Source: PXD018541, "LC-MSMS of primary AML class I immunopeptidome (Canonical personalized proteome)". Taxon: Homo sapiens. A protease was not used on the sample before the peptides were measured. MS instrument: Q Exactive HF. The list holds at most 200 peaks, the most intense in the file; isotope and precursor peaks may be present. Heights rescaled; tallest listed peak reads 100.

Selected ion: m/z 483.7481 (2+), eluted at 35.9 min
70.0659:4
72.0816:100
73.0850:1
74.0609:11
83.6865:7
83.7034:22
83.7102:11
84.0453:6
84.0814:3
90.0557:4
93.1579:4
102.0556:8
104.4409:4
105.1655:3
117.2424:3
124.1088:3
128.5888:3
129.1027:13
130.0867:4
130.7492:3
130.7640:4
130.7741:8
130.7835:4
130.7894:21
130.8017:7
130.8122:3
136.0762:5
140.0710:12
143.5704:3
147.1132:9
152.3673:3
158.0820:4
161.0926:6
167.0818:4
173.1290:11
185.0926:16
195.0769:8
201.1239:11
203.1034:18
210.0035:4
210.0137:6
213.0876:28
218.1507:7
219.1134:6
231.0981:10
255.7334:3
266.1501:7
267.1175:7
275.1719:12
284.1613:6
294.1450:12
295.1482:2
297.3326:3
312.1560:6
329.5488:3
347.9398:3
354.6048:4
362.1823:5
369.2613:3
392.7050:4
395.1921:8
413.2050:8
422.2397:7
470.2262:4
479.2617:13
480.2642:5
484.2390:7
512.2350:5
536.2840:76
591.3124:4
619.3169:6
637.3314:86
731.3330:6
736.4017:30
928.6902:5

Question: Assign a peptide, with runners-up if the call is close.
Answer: ETVTGGFGAK - 0.99

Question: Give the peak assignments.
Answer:
- 72.0816: immonium V
- 73.0850: immonium V isotope
- 74.0609: immonium T
- 84.0453: immonium E-H2O
- 84.0814: immonium K-NH3
- 102.0556: a(1)
- 129.1027: y(1)-H2O
- 130.0867: y(1)-NH3
- 147.1132: y(1)
- 201.1239: y(2)-NH3
- 203.1034: a(2)
- 213.0876: b(2)-H2O
- 218.1507: y(2)
- 231.0981: b(2)
- 275.1719: y(3)
- 312.1560: b(3)-H2O
- 413.2050: b(4)-H2O
- 422.2397: y(4)
- 470.2262: b(5)-H2O
- 479.2617: y(5)
- 480.2642: y(5) isotope
- 536.2840: y(6)
- 619.3169: y(7)-H2O
- 637.3314: y(7)
- 731.3330: b(8)-H2O
- 736.4017: y(8)

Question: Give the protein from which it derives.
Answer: Coiled-coil domain-containing protein 86 (CCDC86, Q9H6F5), residues 203 to 212.

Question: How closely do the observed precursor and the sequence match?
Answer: Error in ppm: -0.2 (calculated m/z 483.7482).

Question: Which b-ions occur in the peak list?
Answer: b2.

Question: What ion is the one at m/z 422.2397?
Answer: Peak m/z 422.2397 -> y(4): the last 4 residues (FGAK), charge 1+.